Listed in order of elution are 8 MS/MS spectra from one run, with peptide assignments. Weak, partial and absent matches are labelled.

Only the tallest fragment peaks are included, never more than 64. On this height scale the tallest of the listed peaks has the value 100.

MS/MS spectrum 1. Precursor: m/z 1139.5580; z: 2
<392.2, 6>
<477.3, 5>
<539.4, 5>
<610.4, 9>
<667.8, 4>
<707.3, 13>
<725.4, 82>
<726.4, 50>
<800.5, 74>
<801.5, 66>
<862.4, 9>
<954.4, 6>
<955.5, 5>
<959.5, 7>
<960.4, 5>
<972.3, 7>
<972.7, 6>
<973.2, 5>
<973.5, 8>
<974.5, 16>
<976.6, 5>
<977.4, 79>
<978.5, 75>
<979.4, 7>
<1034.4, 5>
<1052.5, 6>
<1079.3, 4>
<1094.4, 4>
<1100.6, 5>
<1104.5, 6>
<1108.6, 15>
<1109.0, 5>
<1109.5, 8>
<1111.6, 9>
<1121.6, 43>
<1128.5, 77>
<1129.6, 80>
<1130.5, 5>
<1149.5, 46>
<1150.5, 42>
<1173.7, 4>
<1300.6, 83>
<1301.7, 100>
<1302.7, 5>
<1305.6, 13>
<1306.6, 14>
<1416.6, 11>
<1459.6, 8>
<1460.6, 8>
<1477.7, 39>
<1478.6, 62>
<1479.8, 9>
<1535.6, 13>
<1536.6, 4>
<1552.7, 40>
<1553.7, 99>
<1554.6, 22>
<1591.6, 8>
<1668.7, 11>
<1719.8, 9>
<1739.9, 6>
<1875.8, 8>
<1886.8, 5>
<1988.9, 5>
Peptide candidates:
  (+304.21)-SFADHDGDGVGDLQGVIDR isolated at M+1, 95%
Protein match: Alpha-glucosidase/glycosyl hydrolase (KY5_0699, A0A291Q2K4)
Observed mass: 2277.101 Da (M+1 peak)
Assignments:
392.2,b(1)+
539.4,b(2)+
610.4,b(3)+
707.3,b(4)-H2O+
725.4,b(4)+
726.4,b(4)+ M+1
800.5,y(7)+
862.4,b(5)+
954.4,y(9)-H2O+
959.5,b(6)-H2O+
972.7,y(9)+
977.4,b(6)+
1034.4,b(7)+
1111.6,y(11)-NH3+
1121.6,a(8)+
1128.5,y(11)+
1129.6,p-H2O++
1149.5,b(8)+
1150.5,b(8)+ M+1
1300.6,y(13)+
1305.6,b(10)+
1306.6,b(10)+ M+1
1459.6,b(12)-H2O+
1460.6,b(12)-NH3+
1477.7,b(12)+
1535.6,y(15)-NH3+
1536.6,y(15)-NH3+ M+1
1552.7,y(15)+

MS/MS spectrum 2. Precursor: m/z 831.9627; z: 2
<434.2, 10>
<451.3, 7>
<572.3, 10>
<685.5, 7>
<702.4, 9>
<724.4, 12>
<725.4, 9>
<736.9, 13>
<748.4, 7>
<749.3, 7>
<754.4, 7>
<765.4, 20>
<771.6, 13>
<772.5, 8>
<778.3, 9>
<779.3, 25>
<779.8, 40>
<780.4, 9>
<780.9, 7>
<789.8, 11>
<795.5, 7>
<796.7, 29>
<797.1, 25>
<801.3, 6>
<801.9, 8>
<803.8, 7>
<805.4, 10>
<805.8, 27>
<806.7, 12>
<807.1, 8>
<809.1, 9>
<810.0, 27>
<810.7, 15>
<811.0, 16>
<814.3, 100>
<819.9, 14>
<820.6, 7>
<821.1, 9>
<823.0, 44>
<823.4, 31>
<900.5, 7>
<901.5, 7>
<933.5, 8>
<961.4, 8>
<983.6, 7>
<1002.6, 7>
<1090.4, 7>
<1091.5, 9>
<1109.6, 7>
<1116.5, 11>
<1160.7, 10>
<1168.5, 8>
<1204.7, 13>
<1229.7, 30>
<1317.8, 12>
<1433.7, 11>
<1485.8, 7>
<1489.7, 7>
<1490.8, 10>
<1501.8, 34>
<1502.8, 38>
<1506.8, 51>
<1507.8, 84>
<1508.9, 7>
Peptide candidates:
  (+304.21)-ELNTAQEILNGR isolated at M+1, 15%
  (+304.21)-ESFGADISTK(+304.21), 10%
  (+304.21)-ELNTAQ(+0.98)EILNGR, 5%
Observed mass: 1661.911 Da (M+1 peak)
Assignments for the first candidate:
434.2,b(1)+
572.3,y(5)+
805.4,a(5)+
823.4,p-NH3++
900.5,y(8)+
933.5,a(6)+
961.4,b(6)+
983.6,y(9)-H2O+
1090.4,b(7)+

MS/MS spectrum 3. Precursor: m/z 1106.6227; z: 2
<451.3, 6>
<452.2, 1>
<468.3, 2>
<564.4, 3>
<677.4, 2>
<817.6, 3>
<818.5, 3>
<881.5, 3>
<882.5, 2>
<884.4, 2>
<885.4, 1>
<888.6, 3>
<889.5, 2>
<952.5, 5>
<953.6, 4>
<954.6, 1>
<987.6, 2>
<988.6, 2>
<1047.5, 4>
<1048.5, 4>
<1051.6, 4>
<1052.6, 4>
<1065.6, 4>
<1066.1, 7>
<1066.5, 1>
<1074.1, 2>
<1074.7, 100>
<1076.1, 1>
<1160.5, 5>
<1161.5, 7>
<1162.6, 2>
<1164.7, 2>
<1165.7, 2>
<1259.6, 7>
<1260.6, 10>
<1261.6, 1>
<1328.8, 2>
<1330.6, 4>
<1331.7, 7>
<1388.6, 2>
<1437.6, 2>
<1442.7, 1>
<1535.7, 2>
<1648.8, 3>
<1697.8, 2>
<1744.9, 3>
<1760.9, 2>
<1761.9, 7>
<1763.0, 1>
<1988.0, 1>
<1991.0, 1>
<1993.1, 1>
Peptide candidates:
  (+304.21)-YSNTN(+0.98)YIVAGM(+15.99)IIK(+304.21), 70%
  (+304.21)-YSN(+0.98)TNYIVAGM(+15.99)IIK(+304.21), 15%
  (+304.21)-YSNTNYIVAGM(+15.99)IIK(+304.21) isolated at M+1, 5%
The extra dalton could be deamidation or an isotope peak.
Observed mass: 2211.231 Da
Assignments for the first candidate:
451.3,y(1)+
452.2,y(1)+ M+1
468.3,b(1)+
564.4,y(2)+
677.4,y(3)+
881.5,y(5)+
882.5,y(5)+ M+1
952.5,y(6)+
1048.5,b(6)+
1051.6,y(7)+
1161.5,b(7)+
1162.6,b(7)+ M+1
1260.6,b(8)+
1261.6,b(8)+ M+1
1331.7,b(9)+
1535.7,b(11)+
1648.8,b(12)+
1761.9,b(13)+
1763.0,b(13)+ M+1

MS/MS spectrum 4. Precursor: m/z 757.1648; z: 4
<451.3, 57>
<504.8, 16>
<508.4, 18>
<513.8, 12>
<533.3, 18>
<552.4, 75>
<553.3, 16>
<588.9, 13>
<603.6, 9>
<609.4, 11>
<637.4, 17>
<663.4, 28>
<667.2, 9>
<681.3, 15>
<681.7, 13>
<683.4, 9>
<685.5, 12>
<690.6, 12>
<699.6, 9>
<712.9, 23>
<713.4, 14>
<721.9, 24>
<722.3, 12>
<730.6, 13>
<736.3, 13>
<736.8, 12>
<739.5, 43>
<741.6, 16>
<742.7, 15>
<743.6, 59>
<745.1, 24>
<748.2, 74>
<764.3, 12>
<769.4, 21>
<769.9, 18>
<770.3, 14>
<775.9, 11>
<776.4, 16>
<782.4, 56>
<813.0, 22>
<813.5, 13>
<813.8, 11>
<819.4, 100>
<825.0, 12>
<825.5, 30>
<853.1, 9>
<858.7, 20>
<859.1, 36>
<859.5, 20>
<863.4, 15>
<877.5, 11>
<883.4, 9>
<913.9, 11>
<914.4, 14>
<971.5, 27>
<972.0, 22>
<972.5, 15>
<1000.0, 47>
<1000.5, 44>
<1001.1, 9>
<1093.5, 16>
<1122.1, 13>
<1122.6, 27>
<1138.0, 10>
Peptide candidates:
  (+304.21)-VTWDK(+304.21)GELSTTDGPFTETK(+304.21) isolated at M+1, 99%
Protein match: PhnB protein (KY5_4845, A0A291QEJ2)
Observed mass: 3024.630 Da (M+1 peak)
Assignments:
451.3,y(1)+
552.4,y(2)+
553.3,y(2)+ M+1
663.4,a(3)+ or y(3)-H2O+
681.3,y(3)+
712.9,b(7)++
782.4,y(4)+
813.0,b(9)++
863.4,b(10)++
971.5,b(12)++
1000.0,b(13)++
1122.1,b(15)++

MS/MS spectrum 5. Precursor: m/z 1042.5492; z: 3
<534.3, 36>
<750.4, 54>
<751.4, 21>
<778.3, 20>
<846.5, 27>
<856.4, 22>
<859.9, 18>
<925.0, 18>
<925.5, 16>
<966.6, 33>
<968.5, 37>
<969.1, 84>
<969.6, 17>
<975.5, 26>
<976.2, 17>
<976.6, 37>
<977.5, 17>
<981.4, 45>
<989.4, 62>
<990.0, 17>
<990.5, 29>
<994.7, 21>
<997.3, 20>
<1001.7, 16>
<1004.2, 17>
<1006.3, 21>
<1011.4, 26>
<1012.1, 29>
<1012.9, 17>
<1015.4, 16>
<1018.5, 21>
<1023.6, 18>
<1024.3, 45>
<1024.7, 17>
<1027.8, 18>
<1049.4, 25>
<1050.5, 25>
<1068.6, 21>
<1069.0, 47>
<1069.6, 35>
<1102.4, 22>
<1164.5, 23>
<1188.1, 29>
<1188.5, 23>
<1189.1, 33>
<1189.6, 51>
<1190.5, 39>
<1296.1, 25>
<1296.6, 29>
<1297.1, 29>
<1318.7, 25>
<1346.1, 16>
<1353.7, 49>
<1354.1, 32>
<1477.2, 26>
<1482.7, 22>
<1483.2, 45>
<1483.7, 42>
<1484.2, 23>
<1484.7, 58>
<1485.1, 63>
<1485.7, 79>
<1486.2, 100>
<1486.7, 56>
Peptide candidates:
  (+304.21)-DGFSYDLSPEK(+304.21)IDLADTDVIFR isolated at M+1, 90%
Protein match: Vitamin B12 ABC transporter, B12-binding component BtuF (KY5_3634, A0A291QAK3)
Observed mass: 3124.626 Da (M+1 peak)
Assignments:
534.3,y(4)+
750.4,y(6)+
751.4,y(6)+ M+1
846.5,y(12)-H2O++ or a(5)+
856.4,b(5)-H2O+
925.0,b(11)++
968.5,y(14)++
981.4,b(12)++
989.4,b(6)+
1012.1,y(15)++
1049.4,y(9)+
1069.0,y(16)++
1102.4,b(7)+
1164.5,y(10)+
1188.1,b(16)++
1189.6,b(8)+
1190.5,b(8)+ M+1
1296.6,b(18)++
1346.1,b(19)++
1353.7,y(21)++

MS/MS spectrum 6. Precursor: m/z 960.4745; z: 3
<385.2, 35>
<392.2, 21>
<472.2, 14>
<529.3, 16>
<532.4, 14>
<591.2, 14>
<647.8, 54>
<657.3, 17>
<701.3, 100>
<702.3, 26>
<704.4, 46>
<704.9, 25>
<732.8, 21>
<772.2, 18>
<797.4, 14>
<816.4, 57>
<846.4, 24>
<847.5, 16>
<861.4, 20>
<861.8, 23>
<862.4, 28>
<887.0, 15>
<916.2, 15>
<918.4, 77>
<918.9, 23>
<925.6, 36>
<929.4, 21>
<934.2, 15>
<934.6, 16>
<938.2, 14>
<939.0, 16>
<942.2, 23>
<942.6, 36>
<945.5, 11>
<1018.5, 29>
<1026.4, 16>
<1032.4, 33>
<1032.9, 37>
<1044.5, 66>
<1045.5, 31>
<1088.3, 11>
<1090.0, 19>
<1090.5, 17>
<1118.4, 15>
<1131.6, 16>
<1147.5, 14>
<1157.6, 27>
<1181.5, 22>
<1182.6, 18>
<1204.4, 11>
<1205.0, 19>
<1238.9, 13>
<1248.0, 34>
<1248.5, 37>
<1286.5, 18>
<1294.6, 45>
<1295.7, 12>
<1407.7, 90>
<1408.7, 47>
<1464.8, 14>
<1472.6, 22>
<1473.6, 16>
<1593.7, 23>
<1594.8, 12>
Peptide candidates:
  (+304.21)-SPEDIGDYLIGEEIDIN(+0.98)GDGSPLR, 98%
Protein match: Neutral metalloproteinase (KY5_5585c, A0A291QGM5)
Observed mass: 2878.402 Da
Assignments:
385.2,y(3)+
392.2,b(1)+
472.2,y(4)+
529.3,y(5)+
647.8,b(9)++
701.3,y(7)+
702.3,y(7)+ M+1
704.4,b(10)++
797.4,b(12)++
816.4,y(8)+
846.4,b(5)+
847.5,b(5)+ M+1
862.4,b(13)++
918.4,b(14)++
929.4,y(9)+
1018.5,b(7)+
1026.4,y(10)-H2O+
1032.9,b(16)++
1044.5,y(10)+
1045.5,y(10)+ M+1
1090.0,b(17)++
1118.4,b(18)++
1131.6,y(21)++
1157.6,y(11)+
1181.5,b(8)+
1182.6,b(8)+ M+1
1248.5,b(21)++
1286.5,y(12)+
1294.6,b(9)+
1295.7,b(9)+ M+1
1407.7,b(10)+
1408.7,b(10)+ M+1
1464.8,b(11)+
1472.6,y(14)+
1473.6,y(14)+ M+1
1593.7,b(12)+
1594.8,b(12)+ M+1

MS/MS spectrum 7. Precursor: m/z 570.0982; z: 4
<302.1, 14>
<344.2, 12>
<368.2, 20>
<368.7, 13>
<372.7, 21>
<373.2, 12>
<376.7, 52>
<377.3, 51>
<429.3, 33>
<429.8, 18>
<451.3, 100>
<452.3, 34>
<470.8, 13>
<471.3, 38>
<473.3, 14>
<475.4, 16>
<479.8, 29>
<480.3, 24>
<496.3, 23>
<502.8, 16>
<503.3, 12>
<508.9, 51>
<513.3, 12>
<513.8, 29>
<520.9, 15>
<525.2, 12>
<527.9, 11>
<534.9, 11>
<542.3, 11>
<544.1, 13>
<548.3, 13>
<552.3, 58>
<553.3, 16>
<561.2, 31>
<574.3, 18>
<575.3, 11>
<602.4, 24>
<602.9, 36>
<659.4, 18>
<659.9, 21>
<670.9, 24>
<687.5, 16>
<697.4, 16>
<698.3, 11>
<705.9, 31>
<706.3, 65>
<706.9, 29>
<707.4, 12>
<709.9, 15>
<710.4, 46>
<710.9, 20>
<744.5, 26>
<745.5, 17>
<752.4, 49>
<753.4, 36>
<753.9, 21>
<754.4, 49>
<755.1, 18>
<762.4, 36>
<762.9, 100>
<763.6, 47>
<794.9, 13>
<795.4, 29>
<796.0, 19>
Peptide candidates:
  (+304.21)-VAVLGLTNPGIAIWDK(+304.21) isolated at M+2, 95%
Observed mass: 2276.364 Da (M+2 peak)
Assignments:
451.3,y(1)+
452.3,y(1)+ M+1
475.4,b(2)+
574.3,b(3)+
602.4,y(8)++
687.5,b(4)+
706.3,b(12)++
710.4,y(10)++
744.5,b(5)+
752.4,y(3)+
762.9,b(13)++
794.9,y(12)++

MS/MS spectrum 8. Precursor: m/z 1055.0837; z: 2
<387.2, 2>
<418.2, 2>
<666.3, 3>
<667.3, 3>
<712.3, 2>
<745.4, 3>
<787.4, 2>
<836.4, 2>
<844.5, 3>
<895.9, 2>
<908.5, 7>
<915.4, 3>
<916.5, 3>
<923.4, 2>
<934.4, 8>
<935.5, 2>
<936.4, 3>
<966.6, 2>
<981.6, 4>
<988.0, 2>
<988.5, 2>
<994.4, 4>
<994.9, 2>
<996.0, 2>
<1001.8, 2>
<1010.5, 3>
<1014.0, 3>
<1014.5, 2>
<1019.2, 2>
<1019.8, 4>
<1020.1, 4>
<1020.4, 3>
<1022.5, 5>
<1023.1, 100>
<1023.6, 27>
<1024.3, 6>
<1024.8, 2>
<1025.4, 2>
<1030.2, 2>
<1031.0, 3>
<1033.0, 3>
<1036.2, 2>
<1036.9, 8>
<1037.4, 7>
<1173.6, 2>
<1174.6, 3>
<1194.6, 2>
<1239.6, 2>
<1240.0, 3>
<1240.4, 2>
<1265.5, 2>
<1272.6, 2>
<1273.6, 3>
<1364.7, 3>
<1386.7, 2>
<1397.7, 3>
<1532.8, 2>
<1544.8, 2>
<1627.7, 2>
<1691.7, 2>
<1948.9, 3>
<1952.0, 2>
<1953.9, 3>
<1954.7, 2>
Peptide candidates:
  (+304.21)-LM(+15.99)SALVEEAVSVGDLVR isolated at M+1, 75%
Observed mass: 2108.153 Da (M+1 peak)
Assignments:
387.2,y(3)+
745.4,y(7)+
836.4,b(5)+
844.5,y(8)+
915.4,y(9)+
1173.6,y(11)+

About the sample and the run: The sample originates from Streptomyces formicae. Recorded for this sample: material: whole-cell biomass; medium: SFM agar; time: 5 days growth. Digestion: trypsin. Mass spectrometer: Orbitrap Eclipse. Fragmentation method: CID. Fragments were measured at unit resolution, so match them within 0.5 m/z.